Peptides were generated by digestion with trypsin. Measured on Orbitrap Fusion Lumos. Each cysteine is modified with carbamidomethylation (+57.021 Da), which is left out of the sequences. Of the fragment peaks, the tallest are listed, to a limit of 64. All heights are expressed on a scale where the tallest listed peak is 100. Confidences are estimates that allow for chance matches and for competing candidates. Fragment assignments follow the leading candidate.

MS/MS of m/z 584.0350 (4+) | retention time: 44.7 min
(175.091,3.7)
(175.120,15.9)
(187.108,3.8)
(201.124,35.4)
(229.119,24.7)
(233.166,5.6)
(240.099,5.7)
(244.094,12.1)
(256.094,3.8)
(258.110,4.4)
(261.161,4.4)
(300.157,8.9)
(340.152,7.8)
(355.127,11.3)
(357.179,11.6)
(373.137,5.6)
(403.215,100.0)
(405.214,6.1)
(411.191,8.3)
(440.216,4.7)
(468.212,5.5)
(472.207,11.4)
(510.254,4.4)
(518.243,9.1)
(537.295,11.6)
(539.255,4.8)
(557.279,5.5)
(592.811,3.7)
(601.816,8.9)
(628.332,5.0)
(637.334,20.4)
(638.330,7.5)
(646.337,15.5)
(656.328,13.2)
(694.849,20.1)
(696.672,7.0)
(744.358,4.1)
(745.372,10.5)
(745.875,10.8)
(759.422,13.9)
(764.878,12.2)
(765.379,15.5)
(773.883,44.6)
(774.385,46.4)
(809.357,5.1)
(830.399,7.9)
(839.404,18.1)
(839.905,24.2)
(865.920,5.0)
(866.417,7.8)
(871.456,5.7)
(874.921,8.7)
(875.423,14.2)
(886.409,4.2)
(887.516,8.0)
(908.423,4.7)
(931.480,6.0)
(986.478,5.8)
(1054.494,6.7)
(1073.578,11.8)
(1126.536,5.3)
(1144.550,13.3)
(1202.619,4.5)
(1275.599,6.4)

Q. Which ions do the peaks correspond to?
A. y(1) +R 175.12, y(3) +PM 403.22, y(4) +D 518.24, y(5) +K 646.34, y(6) +I 759.42, y(7) +K 887.52, y(9) +GE 1073.58, y(9)++ 537.30, y(10) +E 1202.62, y(10)++ 601.82, y(11)++ +A 637.33, y(12)++ +D 694.85, y(13)++ +T 745.37, y(14)++ +G 773.88, y(15)++ +M 839.40, y(16)++ +A 874.92, b(2) +VE 229.12, b(3) +Q 357.18, b(4) +D 472.21, b(6) +LA 656.33, y(5)-H2O 628.33, y(10)-H2O++ 592.81, y(14)-H2O++ 764.88, y(15)-H2O++ 830.40, y(16)-H2O++ 865.92, y(16)-NH3++ 866.42, b(3)-NH3 340.15, a(2) 201.12, internal EQ-H2O 240.10, internal QD 244.09, internal EQ 258.11, internal DLA 300.16, internal EQD-H2O 355.13, internal EQD 373.14, y(13)++ isotope 745.88, y(14)-H2O++ isotope 765.38, y(14)++ isotope 774.39, y(15)++ isotope 839.91, y(16)++ isotope 875.42

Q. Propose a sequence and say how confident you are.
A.
1. VEQDLAMGTDAEGEKIKDPMR [0.99]

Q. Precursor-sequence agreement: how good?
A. Calc. m/z 584.0333, error +3.0 ppm.